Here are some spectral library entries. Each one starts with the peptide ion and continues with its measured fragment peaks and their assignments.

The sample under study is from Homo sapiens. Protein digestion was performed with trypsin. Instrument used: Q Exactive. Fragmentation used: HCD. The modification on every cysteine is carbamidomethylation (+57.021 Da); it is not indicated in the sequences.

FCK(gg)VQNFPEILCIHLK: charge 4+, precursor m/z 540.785
101.072 ... 0.07 [Q immonium],
102.056 ... 0.04 [E immonium],
110.072 ... 0.24 [H immonium],
120.081 ... 1.00 [F immonium],
129.103 ... 0.13 [y1-18],
130.087 ... 0.10 [y1-17],
133.044 ... 0.17 [C(cam) immonium],
136.076 ... 0.28,
143.118 ... 0.05,
147.113 ... 0.14 [y1],
159.092 ... 0.06,
165.103 ... 0.11,
171.150 ... 0.06,
175.119 ... 0.14,
178.065 ... 0.05,
183.150 ... 0.17,
185.165 ... 0.07,
187.144 ... 0.04,
199.108 ... 0.18,
199.181 ... 0.27,
201.124 ... 0.11,
211.144 ... 0.06,
215.140 ... 0.05,
217.097 ... 0.04,
217.706 ... 0.05,
227.103 ... 0.32,
227.176 ... 0.11,
228.135 ... 0.04,
229.119 ... 0.05,
233.166 ... 0.05,
234.124 ... 0.09,
238.113 ... 0.09,
243.110 ... 0.05,
251.151 ... 0.10,
260.197 ... 0.07 [y2],
272.136 ... 0.04,
274.122 ... 0.04,
289.097 ... 0.06,
289.163 ... 0.07,
308.107 ... 0.08 [b2],
311.163 ... 0.07,
340.188 ... 0.09 [PEI internal],
360.134 ... 0.05,
390.178 ... 0.04 [QNF internal],
397.257 ... 0.11 [y3],
402.247 ... 0.12,
411.182 ... 0.04 [CIH internal],
432.227 ... 0.04,
473.285 ... 0.15,
475.219 ... 0.13,
501.211 ... 0.04,
510.343 ... 0.06 [y4],
524.267 ... 0.05 [LCIH internal],
561.823 ... 0.14 [y9^2],
584.318 ... 0.04 [K(gg)VQN internal],
601.344 ... 0.13,
637.354 ... 0.04,
670.373 ... 0.13 [y5],
744.348 ... 0.04,
745.402 ... 0.05,
761.375 ... 0.35,
783.458 ... 0.13 [y6],
896.543 ... 0.09 [y7],
1025.585 ... 0.05 [y8]
Estimated confidence: 99%

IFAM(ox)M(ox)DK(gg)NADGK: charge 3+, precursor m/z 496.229
102.056 ... 0.10,
110.072 ... 0.28,
115.051 ... 0.15,
120.081 ... 0.96 [F immonium],
127.087 ... 0.05,
129.066 ... 0.05,
129.103 ... 0.58 [y1-18],
130.087 ... 0.23 [y1-17],
136.076 ... 0.07,
138.055 ... 0.34,
141.103 ... 0.22,
147.113 ... 0.39 [y1],
155.082 ... 0.09,
169.098 ... 0.05,
171.149 ... 0.20,
175.119 ... 0.07,
186.124 ... 0.21 [y2-18],
187.108 ... 0.10 [y2-17],
187.144 ... 0.06,
191.118 ... 0.11 [FA-28 internal],
197.129 ... 0.06,
202.053 ... 0.15,
204.135 ... 1.00 [y2],
215.140 ... 0.10,
218.888 ... 0.15,
219.080 ... 0.11 [AM(ox) internal],
219.113 ... 0.12 [FA internal],
233.165 ... 0.64 [a2],
261.160 ... 0.18 [b2],
272.172 ... 0.08,
317.218 ... 0.08,
319.162 ... 0.23 [y3],
326.182 ... 0.07,
366.148 ... 0.08 [FAM(ox) internal],
390.199 ... 0.14 [y4],
438.766 ... 0.11,
441.803 ... 0.06,
458.271 ... 0.07,
459.814 ... 0.10,
467.277 ... 0.27,
477.824 ... 0.25,
478.207 ... 0.08,
504.244 ... 0.16 [y5],
517.733 ... 0.05,
546.246 ... 0.12 [y9-64^2],
553.253 ... 0.05,
556.739 ... 0.09,
578.245 ... 0.07 [y9^2],
581.763 ... 0.20 [y10-64^2],
585.254 ... 0.05,
587.288 ... 0.06,
613.761 ... 0.10 [y10^2],
623.297 ... 0.05,
630.273 ... 0.05,
646.378 ... 0.05,
647.382 ... 0.07,
655.298 ... 0.06,
664.329 ... 0.09,
746.375 ... 0.10 [y6],
747.426 ... 0.05,
748.428 ... 0.12,
861.410 ... 0.09 [y7],
944.445 ... 0.10 [y8-64],
1008.448 ... 0.10 [y8]
Estimated confidence: 99%

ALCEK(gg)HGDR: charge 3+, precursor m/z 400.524
102.056 ... 0.03 [E immonium],
110.072 ... 0.18 [H immonium],
115.051 ... 0.09,
115.087 ... 0.04,
116.071 ... 0.04,
129.103 ... 0.19,
130.087 ... 0.05,
131.118 ... 0.05,
133.044 ... 0.17 [C(cam) immonium],
141.103 ... 0.11,
147.113 ... 0.08,
157.134 ... 1.00 [a2],
158.092 ... 0.03 [y1-17],
169.134 ... 0.04,
175.119 ... 0.46 [y1],
185.129 ... 0.16 [b2],
195.087 ... 0.04 [HG internal],
197.128 ... 0.04,
199.054 ... 0.03,
199.071 ... 0.04,
218.347 ... 0.05,
218.360 ... 0.08,
242.617 ... 0.04 [y4^2],
246.156 ... 0.05,
262.086 ... 0.11 [CE-28 internal],
271.140 ... 0.05,
274.122 ... 0.04 [LC internal],
282.614 ... 0.03,
290.081 ... 0.08 [CE internal],
290.146 ... 0.05 [y2],
297.156 ... 0.04,
314.468 ... 0.03,
335.177 ... 0.05,
347.168 ... 0.38 [y3],
357.839 ... 0.05,
363.687 ... 0.13 [y5^2],
372.191 ... 0.05 [EK(gg) internal],
372.722 ... 0.03,
382.150 ... 0.04,
390.692 ... 0.06,
418.997 ... 0.08,
419.203 ... 0.11 [y6-18^2],
428.709 ... 0.03,
433.205 ... 0.05,
444.709 ... 0.07,
446.237 ... 0.14,
451.202 ... 0.12,
466.215 ... 0.03 [y4-18],
470.707 ... 0.06,
471.200 ... 0.13,
479.714 ... 0.23,
480.711 ... 0.03,
484.228 ... 0.41 [y4],
490.708 ... 0.04,
499.219 ... 0.10 [y7-18^2],
499.711 ... 0.14 [y7-17^2],
507.745 ... 0.04,
508.224 ... 0.45 [y7^2],
532.219 ... 0.08 [CEK(gg) internal],
564.765 ... 0.04 [y8^2],
669.279 ... 0.03 [CEK(gg)H internal],
688.375 ... 0.04,
726.366 ... 0.14 [y5],
855.408 ... 0.05 [y6]
Estimated confidence: 99%

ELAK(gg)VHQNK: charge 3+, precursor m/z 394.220
101.072 ... 0.07 [Q immonium],
102.056 ... 0.18 [a1],
110.072 ... 0.34 [H immonium],
115.051 ... 0.45,
129.066 ... 0.13,
129.103 ... 1.00 [y1-18],
130.087 ... 0.52 [y1-17],
141.066 ... 0.18,
141.103 ... 0.35,
147.113 ... 0.72 [y1],
175.119 ... 0.08,
186.088 ... 0.07,
197.129 ... 0.86,
200.140 ... 0.07,
214.119 ... 0.09,
215.139 ... 0.35 [a2],
219.786 ... 0.07,
225.124 ... 0.11 [b2-18],
226.118 ... 0.09,
237.135 ... 0.11,
246.182 ... 0.13,
257.161 ... 0.06,
261.156 ... 0.21 [y2],
263.641 ... 0.15 [y4^2],
266.125 ... 0.14,
268.166 ... 0.06,
271.141 ... 0.10,
279.703 ... 0.07,
294.504 ... 0.09,
300.185 ... 0.07,
313.173 ... 0.18 [y5^2],
328.696 ... 0.26,
336.725 ... 0.07,
350.202 ... 0.28,
354.178 ... 0.09,
356.230 ... 0.08,
357.207 ... 0.16,
359.267 ... 0.11,
365.194 ... 0.09 [VHQ internal],
365.234 ... 0.07,
369.210 ... 0.54,
371.205 ... 0.23 [y3-18],
372.188 ... 0.24 [y3-17],
376.702 ... 0.07,
385.706 ... 0.25,
389.216 ... 0.16 [y3],
398.180 ... 0.07,
405.734 ... 0.24,
412.741 ... 0.12,
432.248 ... 0.07,
432.740 ... 0.06,
434.246 ... 0.08 [y6^2],
441.252 ... 0.62,
463.268 ... 0.10,
469.764 ... 0.13 [y7^2],
481.280 ... 0.08,
491.238 ... 0.06,
508.266 ... 0.06 [y4-18],
516.286 ... 0.08,
524.800 ... 0.26,
526.274 ... 0.30 [y4],
553.311 ... 0.09,
601.404 ... 0.11,
625.344 ... 0.24 [y5]
Estimated confidence: 99%